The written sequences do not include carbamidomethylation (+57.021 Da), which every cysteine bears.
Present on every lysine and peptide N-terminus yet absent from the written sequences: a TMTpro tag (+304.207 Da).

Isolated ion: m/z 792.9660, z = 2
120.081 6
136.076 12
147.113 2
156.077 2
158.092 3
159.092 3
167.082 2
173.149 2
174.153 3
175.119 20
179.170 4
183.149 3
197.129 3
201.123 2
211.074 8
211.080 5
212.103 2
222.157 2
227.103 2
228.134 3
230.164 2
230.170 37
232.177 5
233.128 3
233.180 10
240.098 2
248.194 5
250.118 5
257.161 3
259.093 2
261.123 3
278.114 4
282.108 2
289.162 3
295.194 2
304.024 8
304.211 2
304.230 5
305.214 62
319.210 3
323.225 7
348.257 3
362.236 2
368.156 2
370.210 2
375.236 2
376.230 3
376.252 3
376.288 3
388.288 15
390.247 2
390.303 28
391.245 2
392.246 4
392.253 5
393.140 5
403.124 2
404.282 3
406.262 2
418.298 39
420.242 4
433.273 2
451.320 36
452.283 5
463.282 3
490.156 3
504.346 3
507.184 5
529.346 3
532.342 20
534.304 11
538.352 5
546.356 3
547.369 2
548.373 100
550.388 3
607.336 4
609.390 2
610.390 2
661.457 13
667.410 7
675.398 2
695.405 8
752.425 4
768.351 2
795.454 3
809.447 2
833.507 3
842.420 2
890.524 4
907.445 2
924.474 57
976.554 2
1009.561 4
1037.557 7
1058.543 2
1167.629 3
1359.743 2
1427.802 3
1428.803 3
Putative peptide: INYGGDIPK - 99%
Modifications: only the fixed ones
Molecular formula: C60[13C]14H119N13[15N]4O20
Theoretical neutral mass: 1583.9168 Da
Precursor mass error: +0.4 ppm
Backbone bonds with an ion: 8 of 8
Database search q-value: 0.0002
Observed mass: 1583.917 Da
Peak assignments: Imm-Y (136.076) | NY-CO internal (250.118) | NY internal (278.114) | tag ion (305.214) | a1+ (390.303) | YGGD internal (393.140) | b1+ (418.298) | y1+ (451.320) | a2+ (504.346) | b2+ (532.342) | y2+ (548.373) | y3+ (661.457) | a3+ (667.410) | b3+ (695.405) | b4+ (752.425) | b5+ (809.447) | y5+ (833.507) | y6+ (890.524) | b6-NH3+ (907.445) | b6+ (924.474) | a7+ (1009.561) | b7+ (1037.557) | y8+ (1167.629)

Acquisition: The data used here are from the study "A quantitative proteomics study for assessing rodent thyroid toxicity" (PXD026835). Organism: Rattus norvegicus. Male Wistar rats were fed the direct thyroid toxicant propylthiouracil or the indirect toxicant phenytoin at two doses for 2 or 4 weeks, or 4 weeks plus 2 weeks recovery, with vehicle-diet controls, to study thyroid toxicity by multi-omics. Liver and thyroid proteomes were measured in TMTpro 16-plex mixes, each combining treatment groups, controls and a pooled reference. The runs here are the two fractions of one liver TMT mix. The sample: strain: Wistar (RjHan:WI), male; material: liver; fraction: 2. The peptides result from digestion with trypsin. Recorded with HCD fragmentation (instrument: Q Exactive HF).